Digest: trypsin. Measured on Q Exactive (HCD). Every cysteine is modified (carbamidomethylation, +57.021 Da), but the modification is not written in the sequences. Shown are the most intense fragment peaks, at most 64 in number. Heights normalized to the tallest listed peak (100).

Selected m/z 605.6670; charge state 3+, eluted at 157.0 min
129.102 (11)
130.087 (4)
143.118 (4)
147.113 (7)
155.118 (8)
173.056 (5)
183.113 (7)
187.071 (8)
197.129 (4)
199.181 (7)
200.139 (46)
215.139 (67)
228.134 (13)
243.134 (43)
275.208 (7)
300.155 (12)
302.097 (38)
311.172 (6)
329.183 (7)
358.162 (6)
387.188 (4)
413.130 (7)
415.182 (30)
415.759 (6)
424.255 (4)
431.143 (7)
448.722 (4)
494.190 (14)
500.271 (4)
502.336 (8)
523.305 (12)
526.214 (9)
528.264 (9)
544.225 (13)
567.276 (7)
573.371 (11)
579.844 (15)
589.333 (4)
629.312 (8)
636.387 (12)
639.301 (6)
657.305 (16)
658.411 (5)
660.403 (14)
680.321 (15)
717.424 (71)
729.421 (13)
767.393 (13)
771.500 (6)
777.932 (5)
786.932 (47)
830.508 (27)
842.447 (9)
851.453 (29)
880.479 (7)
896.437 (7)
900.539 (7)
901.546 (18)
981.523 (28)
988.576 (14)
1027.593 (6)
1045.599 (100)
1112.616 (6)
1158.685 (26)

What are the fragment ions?
y1 147.11, y2 275.21, y5 502.34, y6 573.37, y7 660.40, y8 717.42, y9 830.51, y9²⁺ 415.76, y10 901.55, y11 988.58, y12 1045.60, y12²⁺ 523.31, y13 1158.69, y13²⁺ 579.84, y14²⁺ 636.39, y16²⁺ 729.42, y17²⁺ 786.93, y18²⁺ 851.45, b2 243.13, b3 358.16, b4 415.18, b5 544.23, b6 657.31, y1-H2O 129.10, y1-NH3 130.09, y12-H2O 1027.59, y17-H2O²⁺ 777.93, y18-H2O²⁺ 842.45, b5-H2O 526.21, b6-H2O 639.30, b9-H2O 896.44, a2 215.14, a4 387.19, a6 629.31, internal DG 173.06, internal GE 187.07, internal GGL 228.13, internal GEL 300.16, internal EDG 302.10, internal IGSA 329.18, internal EDGE 431.14

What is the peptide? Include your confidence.
IEDGELIGSALGSAGGLKK [near certain, 99%]

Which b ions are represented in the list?
b2, b3, b4, b5 and b6.

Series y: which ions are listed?
y1, y2, y5, y6, y7, y8, y9, y10, y11, y12, y13, y14, y16, y17 and y18.